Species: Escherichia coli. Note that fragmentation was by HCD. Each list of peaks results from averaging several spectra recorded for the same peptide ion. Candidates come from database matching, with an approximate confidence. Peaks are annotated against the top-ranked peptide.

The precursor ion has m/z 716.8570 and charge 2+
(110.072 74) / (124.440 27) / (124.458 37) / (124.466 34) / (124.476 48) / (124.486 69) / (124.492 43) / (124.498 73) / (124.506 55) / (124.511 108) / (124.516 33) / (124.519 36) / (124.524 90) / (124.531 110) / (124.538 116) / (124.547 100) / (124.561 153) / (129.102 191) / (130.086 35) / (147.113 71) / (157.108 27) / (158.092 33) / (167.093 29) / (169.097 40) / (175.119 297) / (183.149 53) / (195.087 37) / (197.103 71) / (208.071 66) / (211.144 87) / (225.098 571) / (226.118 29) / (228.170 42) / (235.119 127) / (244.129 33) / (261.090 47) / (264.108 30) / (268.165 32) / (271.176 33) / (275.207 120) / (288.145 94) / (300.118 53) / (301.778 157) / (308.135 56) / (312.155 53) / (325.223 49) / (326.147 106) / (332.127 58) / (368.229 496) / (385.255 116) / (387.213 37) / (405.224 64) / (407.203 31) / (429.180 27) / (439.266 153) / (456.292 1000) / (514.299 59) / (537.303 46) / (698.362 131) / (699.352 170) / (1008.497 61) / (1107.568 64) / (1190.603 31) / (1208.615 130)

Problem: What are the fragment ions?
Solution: y1 +K at 147.113 | y2 +K at 275.207 | y4 +FD at 537.303 | y8 at 1008.497 | y9 +V at 1107.568 | y10 +T at 1208.615 | b2 +SH at 225.098 | b3 +T at 326.147 | y1-H2O at 129.102 | y1-NH3 at 130.086 | y10-H2O at 1190.603 | b3-H2O at 308.135 | b4-H2O at 407.203 | a2 at 197.103 | imm(H) at 110.072

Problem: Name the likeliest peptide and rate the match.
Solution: SHTVENIDFDKK (prob. 0.99)

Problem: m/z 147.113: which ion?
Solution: m/z: 147.113 | Ion: y1 | Description: the last residue (K), charge 1+

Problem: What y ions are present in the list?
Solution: y1, y2, y4, y8, y9 and y10.

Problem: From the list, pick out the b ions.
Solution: b2 and b3.